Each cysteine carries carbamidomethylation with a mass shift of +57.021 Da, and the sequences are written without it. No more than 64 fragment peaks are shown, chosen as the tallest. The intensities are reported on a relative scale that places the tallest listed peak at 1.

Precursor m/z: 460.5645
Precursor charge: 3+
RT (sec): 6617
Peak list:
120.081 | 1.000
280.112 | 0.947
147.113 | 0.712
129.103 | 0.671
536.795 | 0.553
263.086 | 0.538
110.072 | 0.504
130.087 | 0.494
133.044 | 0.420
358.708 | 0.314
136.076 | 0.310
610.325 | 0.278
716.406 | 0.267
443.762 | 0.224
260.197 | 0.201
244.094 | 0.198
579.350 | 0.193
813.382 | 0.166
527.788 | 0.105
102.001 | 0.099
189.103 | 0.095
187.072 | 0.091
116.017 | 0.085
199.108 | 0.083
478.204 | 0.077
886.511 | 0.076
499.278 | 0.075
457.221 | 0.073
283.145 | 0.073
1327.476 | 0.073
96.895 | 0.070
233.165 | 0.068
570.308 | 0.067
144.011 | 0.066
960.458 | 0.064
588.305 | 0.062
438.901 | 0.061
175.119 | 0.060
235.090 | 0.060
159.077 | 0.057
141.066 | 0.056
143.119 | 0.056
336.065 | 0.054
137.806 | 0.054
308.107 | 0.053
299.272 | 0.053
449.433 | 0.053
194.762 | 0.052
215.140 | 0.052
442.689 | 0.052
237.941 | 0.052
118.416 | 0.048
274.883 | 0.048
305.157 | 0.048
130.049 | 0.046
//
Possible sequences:
- CFGEGIHTAFLK (0.99)
Modified residues: only the fixed ones
Chemical formula: C63H94N16O17S
Calculated monoisotopic mass: 1378.6704 Da
Explained intensity: 73%
Bond coverage: 7 of 11
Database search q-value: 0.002
Residues whose order the peaks leave open: G3-E4, G5-I6, T8-F10
Peak annotations: 147.113 = y1 +K | 260.197 = y2 +L | 579.350 = y5 +TAF | 716.406 = y6 +H | 358.708 = y6(2+) | 886.511 = y8 +GI | 443.762 = y8(2+) | 536.795 = y10(2+) +GE | 610.325 = y11(2+) +F | 308.107 = b2 +CF | 129.103 = y1-H2O | 130.087 = y1-NH3 | 499.278 = y9-H2O(2+) | 527.788 = y10-H2O(2+) | 442.689 = b8-H2O(2+) | 478.204 = b9-H2O(2+) | 133.044 = a1 | 280.112 = a2 | 159.077 = internal GE-CO | 187.072 = internal GE | 244.094 = internal GEG | 457.221 = internal HTAF | 110.072 = Imm-H | 120.081 = Imm-F

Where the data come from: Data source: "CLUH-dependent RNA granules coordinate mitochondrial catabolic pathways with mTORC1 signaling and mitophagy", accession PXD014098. Sample source (organism): Mus musculus. The study asks how the mRNA-binding protein CLUH organises mitochondrial metabolism in liver cells in response to nutrients. Label-free proteomics compared primary hepatocytes from liver-specific Cluh knockout mice and wild-type littermates, under basal glucose-rich medium and after 2 h of HBSS starvation. Sample details: material: primary hepatocytes; genotype: liver-specific Cluh knockout. The proteins were cleaved with trypsin. Tandem mass spectra were obtained on Q Exactive by means of HCD fragmentation.